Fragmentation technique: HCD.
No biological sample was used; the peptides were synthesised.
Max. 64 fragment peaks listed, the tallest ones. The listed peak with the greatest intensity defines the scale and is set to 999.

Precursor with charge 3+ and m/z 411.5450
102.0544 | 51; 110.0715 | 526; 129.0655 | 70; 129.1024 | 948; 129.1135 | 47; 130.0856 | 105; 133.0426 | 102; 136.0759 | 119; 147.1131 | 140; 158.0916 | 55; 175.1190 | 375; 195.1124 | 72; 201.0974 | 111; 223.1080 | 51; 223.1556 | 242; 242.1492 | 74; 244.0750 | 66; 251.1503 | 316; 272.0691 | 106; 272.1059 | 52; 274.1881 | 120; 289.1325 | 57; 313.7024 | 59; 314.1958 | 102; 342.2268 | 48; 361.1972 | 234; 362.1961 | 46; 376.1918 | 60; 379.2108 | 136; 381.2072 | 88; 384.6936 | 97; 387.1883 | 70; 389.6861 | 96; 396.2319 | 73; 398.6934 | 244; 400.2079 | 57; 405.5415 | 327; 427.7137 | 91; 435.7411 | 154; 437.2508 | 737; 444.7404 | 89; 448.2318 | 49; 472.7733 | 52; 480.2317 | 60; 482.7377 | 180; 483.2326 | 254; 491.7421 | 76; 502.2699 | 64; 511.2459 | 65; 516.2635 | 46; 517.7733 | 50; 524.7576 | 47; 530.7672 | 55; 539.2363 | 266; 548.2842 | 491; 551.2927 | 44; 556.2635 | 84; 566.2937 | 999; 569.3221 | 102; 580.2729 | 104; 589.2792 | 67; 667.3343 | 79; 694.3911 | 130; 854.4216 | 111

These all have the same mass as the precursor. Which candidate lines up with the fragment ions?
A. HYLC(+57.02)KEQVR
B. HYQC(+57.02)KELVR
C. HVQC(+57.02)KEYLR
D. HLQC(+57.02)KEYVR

D, i.e. HLQC(+57.02)KEYVR. Matches among the b and y ions: 4 for A, 4 for B, 2 for C and 14 for D.

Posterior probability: 99%
What each peak is:
566.2937 → y4
437.2508 → y3
110.0715 → immonium H
548.2842 → y8^2
175.1190 → y1
405.5415 → precursor-H2O^3
251.1503 → b2
539.2363 → b4
483.2326 → y7-NH3^2
398.6934 → b6^2
223.1556 → a2
361.1972 → b3-H2O
482.7377 → y7-H2O^2
379.2108 → b3
694.3911 → y5
274.1881 → y2
136.0759 → immonium Y
854.4216 → y6
133.0426 → immonium C(cam)
389.6861 → b6-H2O^2
427.7137 → y6^2
667.3343 → b5
491.7421 → y7^2
242.1492 → int LQ
511.2459 → a4
289.1325 → int C(+57.02)K
158.0916 → y1-NH3
102.0544 → immonium E
129.1135 → immonium R